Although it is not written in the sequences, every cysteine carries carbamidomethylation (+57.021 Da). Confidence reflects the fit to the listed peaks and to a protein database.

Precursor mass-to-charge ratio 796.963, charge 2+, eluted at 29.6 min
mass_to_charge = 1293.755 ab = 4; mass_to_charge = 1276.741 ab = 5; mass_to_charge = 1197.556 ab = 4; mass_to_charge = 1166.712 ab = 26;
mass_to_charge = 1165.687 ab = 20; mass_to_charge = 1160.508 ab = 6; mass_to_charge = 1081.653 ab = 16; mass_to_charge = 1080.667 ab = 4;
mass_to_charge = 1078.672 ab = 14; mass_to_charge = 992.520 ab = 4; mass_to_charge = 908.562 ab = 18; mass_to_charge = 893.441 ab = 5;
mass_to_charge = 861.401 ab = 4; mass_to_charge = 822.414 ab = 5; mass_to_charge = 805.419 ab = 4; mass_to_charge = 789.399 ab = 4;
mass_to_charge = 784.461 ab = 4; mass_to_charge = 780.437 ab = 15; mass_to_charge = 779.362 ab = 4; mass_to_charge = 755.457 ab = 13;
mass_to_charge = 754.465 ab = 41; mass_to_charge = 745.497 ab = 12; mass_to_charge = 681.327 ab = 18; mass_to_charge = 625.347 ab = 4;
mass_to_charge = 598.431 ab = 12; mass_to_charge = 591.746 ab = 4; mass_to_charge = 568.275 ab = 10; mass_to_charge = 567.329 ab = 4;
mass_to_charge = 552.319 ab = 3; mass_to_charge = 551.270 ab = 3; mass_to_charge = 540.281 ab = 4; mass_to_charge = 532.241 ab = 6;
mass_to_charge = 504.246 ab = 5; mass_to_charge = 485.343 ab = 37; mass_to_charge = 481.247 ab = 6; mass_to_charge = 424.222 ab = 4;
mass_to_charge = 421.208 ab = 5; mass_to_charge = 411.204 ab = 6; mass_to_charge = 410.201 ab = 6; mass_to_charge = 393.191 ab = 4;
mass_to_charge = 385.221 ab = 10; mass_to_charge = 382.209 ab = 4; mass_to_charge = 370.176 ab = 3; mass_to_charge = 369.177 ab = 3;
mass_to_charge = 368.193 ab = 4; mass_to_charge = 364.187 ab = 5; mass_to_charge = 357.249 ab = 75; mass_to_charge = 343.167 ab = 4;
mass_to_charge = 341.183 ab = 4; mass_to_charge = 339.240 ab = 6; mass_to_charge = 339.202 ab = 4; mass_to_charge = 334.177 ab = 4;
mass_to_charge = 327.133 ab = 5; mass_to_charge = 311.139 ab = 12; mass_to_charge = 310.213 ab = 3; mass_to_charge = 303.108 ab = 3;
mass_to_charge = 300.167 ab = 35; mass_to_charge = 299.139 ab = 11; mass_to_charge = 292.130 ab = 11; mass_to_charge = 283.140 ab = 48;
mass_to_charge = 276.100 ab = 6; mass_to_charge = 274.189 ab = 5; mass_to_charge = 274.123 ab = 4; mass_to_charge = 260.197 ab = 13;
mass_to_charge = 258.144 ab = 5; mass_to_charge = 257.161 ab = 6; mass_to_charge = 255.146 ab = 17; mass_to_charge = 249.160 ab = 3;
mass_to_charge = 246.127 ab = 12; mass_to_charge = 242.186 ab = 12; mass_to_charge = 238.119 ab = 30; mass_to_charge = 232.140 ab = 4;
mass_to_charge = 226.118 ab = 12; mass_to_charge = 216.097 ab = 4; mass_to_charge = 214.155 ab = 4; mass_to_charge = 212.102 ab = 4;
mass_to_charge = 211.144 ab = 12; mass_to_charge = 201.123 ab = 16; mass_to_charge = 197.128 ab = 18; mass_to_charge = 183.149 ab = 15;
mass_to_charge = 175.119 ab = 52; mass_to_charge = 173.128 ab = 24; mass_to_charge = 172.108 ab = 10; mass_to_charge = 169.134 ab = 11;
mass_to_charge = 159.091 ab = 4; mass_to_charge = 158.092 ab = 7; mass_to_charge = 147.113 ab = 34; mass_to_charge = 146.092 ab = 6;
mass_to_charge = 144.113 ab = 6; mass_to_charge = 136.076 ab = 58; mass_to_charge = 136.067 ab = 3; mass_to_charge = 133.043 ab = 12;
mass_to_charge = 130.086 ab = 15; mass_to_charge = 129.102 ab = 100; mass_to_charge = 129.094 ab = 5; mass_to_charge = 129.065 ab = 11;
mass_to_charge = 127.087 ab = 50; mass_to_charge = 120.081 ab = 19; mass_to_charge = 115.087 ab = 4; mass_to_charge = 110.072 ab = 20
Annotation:
y1 +K	147.113
y2 +L	260.197
y3 +P	357.249
y4 +K	485.343
y5 +I	598.431
y6 +F	745.497
y7 +Y	908.562
y9 +GL	1078.672
y10 +S	1165.687
y11 +Q	1293.755
b3 +[Carbamyl]-GAK	300.167
y1-H2O	129.102
y1-NH3	130.086
y2-H2O	242.186
y3-H2O	339.240
y11-NH3	1276.741
b3-NH3	283.140
b7-H2O++	334.177
int SGL	258.144
int SGLY	421.208
int LYF	424.222
int GLYF	481.247
int YFIK	552.319
imm(F)	120.081
imm(Y)	136.076
Sequence: [Carbamyl]-GAKQSGLYFIKPLK
Confidence: fairly high
Other contenders: GAK[Carbamyl]QSGLYFIKPLK (very low)
These differ only in where the modification sits.
Modified residues: carbamylation on the N-terminus
Chemical formula: C75H121N19O19
Calculated mass: 1591.9086 Da
Bonds covered: 10 of 13
From protein: Fibrinogen gamma chain (FGG, P02679)
Organism: Homo sapiens
Residues whose order the peaks leave open: G1-K3, G6-L7

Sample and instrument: Sample from Homo sapiens. The digestion used trypsin. Fragmentation was done with HCD.